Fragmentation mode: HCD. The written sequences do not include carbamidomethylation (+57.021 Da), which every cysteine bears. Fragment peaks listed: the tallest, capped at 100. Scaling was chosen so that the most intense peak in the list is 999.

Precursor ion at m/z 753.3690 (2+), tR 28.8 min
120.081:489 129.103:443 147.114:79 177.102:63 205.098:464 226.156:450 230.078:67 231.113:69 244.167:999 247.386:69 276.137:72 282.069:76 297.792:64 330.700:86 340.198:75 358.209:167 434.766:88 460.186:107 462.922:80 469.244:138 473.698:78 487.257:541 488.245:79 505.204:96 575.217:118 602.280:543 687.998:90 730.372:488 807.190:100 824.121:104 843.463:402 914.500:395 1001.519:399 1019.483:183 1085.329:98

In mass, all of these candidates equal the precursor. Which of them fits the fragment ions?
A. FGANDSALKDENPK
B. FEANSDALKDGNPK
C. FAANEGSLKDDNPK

Answer: A (FGANDSALKDENPK). The counts of b and y ions that match are 13 for A, 3 for B and 4 for C.

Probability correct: 99%
Fragment matches: 120.081: imm F; 129.103: y1-H2O; 147.114: y1; 177.102: a2; 205.098: b2; 226.156: y2-H2O; 230.078: ND internal; 244.167: y2; 276.137: b3; 340.198: y3-H2O; 358.209: y3; 469.244: y4-H2O; 487.257: y4; 505.204: b5; 575.217: b6-NH3; 602.280: y5; 730.372: y6; 843.463: y7; 914.500: y8; 1001.519: y9; 1019.483: b10